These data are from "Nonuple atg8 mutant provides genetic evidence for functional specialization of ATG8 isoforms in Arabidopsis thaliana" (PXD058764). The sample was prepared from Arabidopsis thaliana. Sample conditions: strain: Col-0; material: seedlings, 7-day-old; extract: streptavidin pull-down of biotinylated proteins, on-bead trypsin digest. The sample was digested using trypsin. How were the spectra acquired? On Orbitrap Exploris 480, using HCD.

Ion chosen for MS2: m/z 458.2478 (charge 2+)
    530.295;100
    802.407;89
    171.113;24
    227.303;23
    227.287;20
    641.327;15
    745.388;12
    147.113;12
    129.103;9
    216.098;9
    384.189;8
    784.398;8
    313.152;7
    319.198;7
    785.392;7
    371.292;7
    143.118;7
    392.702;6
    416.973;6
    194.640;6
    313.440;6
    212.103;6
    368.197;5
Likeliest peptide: IGSQPNTAK
Conf.: 0.99
Calculated mass: 914.4821 Da; Precursor error: -1.2 ppm; Share of listed intensity explained: 81%; Bonds covered: 5 of 8; Precursor neutral mass: 914.481 Da; Residues whose order the peaks leave open: S3-Q4, P5-N6, T7-A8
Annotated peaks: 129.103 -> y1-H2O, 143.118 -> a2, 147.113 -> y1, 171.113 -> b2, 212.103 -> PN internal, 216.098 -> SQ internal, 313.152 -> SQP internal, 319.198 -> y3, 368.197 -> b4-H2O, 384.189 -> PNTA internal, 392.702 -> y8-H2O++, 530.295 -> y5, 641.327 -> y6-NH3, 745.388 -> y7, 784.398 -> y8-H2O, 802.407 -> y8